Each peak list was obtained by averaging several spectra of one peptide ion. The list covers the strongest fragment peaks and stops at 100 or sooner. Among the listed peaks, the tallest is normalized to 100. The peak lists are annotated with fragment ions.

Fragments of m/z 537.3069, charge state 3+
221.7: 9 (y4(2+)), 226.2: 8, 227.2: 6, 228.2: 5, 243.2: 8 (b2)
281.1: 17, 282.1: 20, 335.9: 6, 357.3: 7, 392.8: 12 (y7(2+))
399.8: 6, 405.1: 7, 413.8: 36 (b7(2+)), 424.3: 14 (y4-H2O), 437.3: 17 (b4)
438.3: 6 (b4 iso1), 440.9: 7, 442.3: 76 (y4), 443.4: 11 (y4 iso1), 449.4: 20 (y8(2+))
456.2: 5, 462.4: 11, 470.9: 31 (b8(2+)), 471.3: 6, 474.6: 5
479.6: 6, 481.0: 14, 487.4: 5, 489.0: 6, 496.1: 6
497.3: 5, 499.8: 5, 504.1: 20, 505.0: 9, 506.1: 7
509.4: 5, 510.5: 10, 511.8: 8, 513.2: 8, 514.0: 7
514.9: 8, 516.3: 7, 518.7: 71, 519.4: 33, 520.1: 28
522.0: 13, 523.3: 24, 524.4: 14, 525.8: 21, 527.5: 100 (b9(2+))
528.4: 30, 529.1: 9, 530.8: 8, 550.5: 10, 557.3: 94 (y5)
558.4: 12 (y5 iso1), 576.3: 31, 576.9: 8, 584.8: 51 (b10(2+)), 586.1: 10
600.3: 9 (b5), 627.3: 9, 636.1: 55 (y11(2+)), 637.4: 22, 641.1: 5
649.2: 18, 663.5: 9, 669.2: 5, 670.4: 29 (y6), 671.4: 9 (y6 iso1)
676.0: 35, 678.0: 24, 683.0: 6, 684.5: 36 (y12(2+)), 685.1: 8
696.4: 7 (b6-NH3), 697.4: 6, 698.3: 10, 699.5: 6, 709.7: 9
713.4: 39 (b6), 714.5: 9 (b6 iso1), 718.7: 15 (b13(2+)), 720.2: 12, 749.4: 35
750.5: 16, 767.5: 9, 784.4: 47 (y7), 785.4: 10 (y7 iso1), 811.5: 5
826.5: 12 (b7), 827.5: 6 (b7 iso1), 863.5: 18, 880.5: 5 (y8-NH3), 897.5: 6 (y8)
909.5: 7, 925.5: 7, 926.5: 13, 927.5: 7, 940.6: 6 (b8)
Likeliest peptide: NKPPYILNLDPAVR - near certain, 99%
Elemental formula: C74H120N20O20
Share of listed intensity explained: 48%
Backbone bonds with an ion: 10 of 13
From protein: GPN-loop GTPase 1 (SPBC119.15, O42906)
Organism: Schizosaccharomyces pombe

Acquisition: The material is from Schizosaccharomyces pombe. Which fragmentation method? CID. Low-resolution MS/MS; allow 0.5 m/z on fragment masses.